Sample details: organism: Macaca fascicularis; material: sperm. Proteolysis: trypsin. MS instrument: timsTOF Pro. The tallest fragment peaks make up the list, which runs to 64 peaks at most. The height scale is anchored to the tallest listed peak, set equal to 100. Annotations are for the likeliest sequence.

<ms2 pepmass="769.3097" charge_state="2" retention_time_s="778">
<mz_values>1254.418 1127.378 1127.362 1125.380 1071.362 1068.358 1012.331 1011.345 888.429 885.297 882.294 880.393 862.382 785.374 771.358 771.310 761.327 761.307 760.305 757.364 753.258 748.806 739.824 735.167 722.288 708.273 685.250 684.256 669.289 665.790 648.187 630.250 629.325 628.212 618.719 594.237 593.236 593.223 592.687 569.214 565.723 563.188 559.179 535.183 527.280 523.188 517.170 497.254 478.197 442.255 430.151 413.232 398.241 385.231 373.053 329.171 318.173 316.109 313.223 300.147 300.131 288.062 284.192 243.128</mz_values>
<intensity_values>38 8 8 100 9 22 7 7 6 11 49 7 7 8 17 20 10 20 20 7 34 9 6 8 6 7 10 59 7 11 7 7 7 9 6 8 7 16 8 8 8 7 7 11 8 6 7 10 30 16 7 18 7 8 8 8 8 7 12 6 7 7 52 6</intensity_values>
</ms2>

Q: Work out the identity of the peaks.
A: y3 at 318.173, y4 at 478.197, y5 at 593.236, y6 at 753.258, y7 at 882.294, y8 at 1011.345, y9 at 1068.358, y10 at 1125.380, y10++ at 563.188, y11 at 1254.418, y12++ at 684.256, b3 at 284.192, b4 at 413.232, b6 at 527.280, b8 at 785.374, y11-H2O++ at 618.719, a8 at 757.364, precursor-H2O++ at 760.305, int(GEE) at 316.109

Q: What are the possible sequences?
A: GLLEGGEEC[Carbamidomethyl]DC[Carbamidomethyl]GNK
Certainty: 0.99
Lower-ranked matches: n/a

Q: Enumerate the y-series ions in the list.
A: y3, y4, y5, y6, y7, y8, y9, y10, y11 and y12.

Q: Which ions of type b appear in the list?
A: b3, b4, b6 and b8.

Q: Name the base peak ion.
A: The annotation at m/z 1125.380 is y10, which stands for the last 10 residues (GGEECDCGNK), charge 1+.